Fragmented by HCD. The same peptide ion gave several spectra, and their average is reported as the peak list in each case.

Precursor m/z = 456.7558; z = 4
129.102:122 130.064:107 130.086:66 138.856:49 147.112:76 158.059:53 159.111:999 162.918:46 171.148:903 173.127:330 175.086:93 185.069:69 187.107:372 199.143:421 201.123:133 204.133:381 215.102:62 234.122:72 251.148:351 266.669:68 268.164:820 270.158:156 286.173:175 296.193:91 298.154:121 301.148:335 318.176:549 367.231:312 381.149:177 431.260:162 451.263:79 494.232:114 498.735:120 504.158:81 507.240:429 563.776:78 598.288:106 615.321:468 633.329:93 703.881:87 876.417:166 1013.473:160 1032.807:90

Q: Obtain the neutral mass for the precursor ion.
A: It is 1822.994 Da, since (m/z − 1.00728) × 4 gives that value.

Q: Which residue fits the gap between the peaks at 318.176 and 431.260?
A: Difference 113.084, in line with leucine or isoleucine (L/I) (residue mass 113.084).

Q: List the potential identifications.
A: VVSVLTVLHQDW(+15.99)LNGK
Certainty: 99%
Runners-up: none found

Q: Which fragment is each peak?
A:
a2: 171.148
b3-18: 268.164
y3: 318.176
y8(2+): 507.240
b2: 199.143
y2: 204.133
y2-17: 187.107
int. LH: 251.148
y3-17: 301.148
int. TV-28: 173.127
b4-18: 367.231
int. HQD: 381.149
b3: 286.173
y7: 876.417
y4: 431.260
y8: 1013.473
int. TV: 201.123
y1-18: 129.102
int. LHQD: 494.232
y5: 633.329
int. TVLH: 451.263
y9(2+): 563.776
y1: 147.112
y1-17: 130.086